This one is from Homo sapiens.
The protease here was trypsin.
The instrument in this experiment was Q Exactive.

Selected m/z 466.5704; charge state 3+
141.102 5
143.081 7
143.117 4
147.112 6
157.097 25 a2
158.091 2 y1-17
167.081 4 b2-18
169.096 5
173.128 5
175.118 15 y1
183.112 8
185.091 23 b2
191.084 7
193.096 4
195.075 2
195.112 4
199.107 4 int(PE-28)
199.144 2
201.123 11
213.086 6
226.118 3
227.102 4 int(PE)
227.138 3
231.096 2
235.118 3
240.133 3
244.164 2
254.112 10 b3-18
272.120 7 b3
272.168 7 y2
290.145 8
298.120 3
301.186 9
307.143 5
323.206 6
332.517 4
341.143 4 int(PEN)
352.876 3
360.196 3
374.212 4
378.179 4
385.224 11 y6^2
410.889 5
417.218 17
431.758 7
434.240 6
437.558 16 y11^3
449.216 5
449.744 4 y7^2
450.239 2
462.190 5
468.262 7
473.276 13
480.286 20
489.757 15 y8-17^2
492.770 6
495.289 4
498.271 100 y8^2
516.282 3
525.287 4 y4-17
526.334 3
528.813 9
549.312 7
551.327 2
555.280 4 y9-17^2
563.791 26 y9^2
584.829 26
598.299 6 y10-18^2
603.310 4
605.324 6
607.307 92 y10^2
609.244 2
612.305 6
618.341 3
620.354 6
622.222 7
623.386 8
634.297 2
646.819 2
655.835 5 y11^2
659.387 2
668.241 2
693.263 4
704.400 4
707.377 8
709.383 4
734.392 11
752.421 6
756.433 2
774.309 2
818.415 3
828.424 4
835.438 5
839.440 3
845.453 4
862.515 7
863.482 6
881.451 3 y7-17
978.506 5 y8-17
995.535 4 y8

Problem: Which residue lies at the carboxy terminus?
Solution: That is arginine (R).

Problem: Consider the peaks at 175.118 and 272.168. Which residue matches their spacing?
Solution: The peaks are 97.050 apart, matching proline (P) with residue mass 97.053.

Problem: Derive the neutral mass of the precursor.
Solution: It comes to 1396.689 Da, via (m/z − 1.00728) × 3.

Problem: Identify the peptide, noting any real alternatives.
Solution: SPSMPENLNRPR (99%)